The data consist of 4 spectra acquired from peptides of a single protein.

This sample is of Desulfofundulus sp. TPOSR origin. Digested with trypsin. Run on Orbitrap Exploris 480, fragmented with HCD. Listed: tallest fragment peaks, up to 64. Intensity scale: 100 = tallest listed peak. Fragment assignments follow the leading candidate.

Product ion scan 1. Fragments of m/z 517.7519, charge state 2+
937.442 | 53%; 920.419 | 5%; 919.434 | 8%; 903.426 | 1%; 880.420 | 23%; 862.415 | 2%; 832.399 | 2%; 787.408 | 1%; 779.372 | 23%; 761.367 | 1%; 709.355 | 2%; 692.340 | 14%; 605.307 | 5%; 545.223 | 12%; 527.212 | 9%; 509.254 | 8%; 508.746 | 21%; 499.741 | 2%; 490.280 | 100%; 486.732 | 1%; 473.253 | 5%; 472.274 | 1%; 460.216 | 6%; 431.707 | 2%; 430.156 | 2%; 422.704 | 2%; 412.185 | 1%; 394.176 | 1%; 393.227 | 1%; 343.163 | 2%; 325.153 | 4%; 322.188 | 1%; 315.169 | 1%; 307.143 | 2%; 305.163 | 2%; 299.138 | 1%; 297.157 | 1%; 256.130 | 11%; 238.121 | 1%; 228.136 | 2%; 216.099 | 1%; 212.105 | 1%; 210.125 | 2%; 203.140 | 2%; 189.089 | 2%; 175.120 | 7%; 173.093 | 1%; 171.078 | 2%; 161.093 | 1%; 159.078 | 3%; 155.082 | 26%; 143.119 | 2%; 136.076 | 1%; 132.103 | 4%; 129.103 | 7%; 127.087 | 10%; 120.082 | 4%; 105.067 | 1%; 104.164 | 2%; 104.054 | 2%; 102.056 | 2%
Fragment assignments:
120.082,imm F
127.087,a2
155.082,b2
159.078,internal GT
161.093,internal TS-28
171.078,internal TS-18
175.120,y1
189.089,internal TS
228.136,a3
238.121,b3-18
256.130,b3
305.163,y2-17
315.169,a4
322.188,y2
325.153,b4-18
343.163,b4
393.227,y3
412.185,b5-18
431.707,y8-18^2
460.216,y9-18^2
473.253,y4-17
490.280,y4
508.746,precursor-18^2
527.212,b6-18
545.223,b6
605.307,y5
692.340,y6
761.367,y7-18
779.372,y7
862.415,y8-18
880.420,y8
919.434,y9-18
920.419,y9-17
937.442,y9
Possible sequences:
1) PGTSSDPAFR - 99%

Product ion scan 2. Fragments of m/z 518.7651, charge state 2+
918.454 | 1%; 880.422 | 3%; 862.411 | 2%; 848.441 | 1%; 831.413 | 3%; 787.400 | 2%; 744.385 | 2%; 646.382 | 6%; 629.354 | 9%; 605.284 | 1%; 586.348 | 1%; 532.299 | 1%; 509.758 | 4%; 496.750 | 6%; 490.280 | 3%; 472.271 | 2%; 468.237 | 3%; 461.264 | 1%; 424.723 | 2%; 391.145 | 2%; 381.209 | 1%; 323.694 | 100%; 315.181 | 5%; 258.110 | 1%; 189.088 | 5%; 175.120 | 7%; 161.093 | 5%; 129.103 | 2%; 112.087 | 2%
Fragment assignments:
112.087,imm R-17
161.093,a2
175.120,y1
189.088,b2
258.110,b3-18
315.181,y5-17^2
323.694,y5^2
381.209,y6^2
391.145,b4
424.723,y7^2
461.264,y3-17
468.237,y8^2
472.271,internal PAFR
509.758,precursor-18^2
532.299,y4-17
629.354,y5-17
646.382,y5
744.385,y6-17
831.413,y7-17
848.441,y7
862.411,b8
918.454,y8-17
Possible sequences:
1) TSSDPAFRR - 99%

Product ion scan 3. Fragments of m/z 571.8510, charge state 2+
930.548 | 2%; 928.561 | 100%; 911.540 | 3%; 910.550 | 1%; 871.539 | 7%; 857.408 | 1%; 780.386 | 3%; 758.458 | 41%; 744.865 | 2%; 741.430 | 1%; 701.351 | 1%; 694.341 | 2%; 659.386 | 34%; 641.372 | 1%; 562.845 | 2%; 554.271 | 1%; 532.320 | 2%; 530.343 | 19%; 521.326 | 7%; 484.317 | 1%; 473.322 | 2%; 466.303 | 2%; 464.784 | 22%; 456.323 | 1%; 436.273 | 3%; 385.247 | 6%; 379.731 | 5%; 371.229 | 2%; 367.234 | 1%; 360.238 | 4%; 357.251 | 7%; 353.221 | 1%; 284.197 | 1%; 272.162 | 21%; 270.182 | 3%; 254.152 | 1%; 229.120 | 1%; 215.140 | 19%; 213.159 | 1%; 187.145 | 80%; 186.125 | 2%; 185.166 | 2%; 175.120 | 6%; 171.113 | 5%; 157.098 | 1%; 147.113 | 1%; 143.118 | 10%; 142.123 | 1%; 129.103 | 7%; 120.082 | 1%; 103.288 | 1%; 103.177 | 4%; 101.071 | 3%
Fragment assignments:
143.118,internal IG-28
171.113,internal IG
175.120,y1
185.166,internal LV-28
186.125,internal GK
187.145,a2
213.159,internal LV
215.140,b2
229.120,internal VE
254.152,b3-18
270.182,internal GLV
272.162,b3
284.197,internal IGL
357.251,a4
360.238,y3
367.234,b4-18
379.731,y7^2
385.247,b4
436.273,y8^2
456.323,a5
464.784,y9^2
466.303,b5-18
473.322,y4
484.317,b5
521.326,y10^2
530.343,y5
562.845,precursor-18^2
641.372,y6-18
659.386,y6
741.430,y7-17
758.458,y7
871.539,y8
910.550,y9-18
911.540,y9-17
928.561,y9
Possible sequences:
1) TIGLVEGLGKR - 99%

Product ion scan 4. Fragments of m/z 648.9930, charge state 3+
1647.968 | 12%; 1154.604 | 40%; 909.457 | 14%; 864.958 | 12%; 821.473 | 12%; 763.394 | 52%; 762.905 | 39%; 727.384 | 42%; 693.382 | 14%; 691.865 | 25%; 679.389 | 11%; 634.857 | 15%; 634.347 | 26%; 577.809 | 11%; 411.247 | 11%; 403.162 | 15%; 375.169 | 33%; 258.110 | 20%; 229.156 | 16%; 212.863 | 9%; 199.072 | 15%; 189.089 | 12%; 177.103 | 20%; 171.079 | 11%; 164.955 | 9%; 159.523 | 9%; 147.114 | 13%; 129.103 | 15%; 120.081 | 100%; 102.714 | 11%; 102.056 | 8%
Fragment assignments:
102.056,a1
120.081,imm F
129.103,y1-18
147.114,y1
189.089,a2
199.072,b2-18
229.156,y2-17
258.110,internal AAD
403.162,b4-18
411.247,y6^2
577.809,y9^2
634.347,y10^2
691.865,y11^2
693.382,y5
727.384,y12^2
762.905,y13^2
821.473,y6
864.958,y15^2
1154.604,y9
Possible sequences:
1) ESGFAADIGFEKFWNVK - 99%

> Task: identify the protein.
Formate--tetrahydrofolate ligase (fhs, A0A1M6DXT7, Desulfofundulus thermosubterraneus).

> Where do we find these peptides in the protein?
TIGLVEGLGKR (83-93), ESGFAADIGFEKFWNVK (319-335), PGTSSDPAFR (562-571), TSSDPAFRR (564-572).

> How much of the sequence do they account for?
Coverage = 39/586 residues = 7%.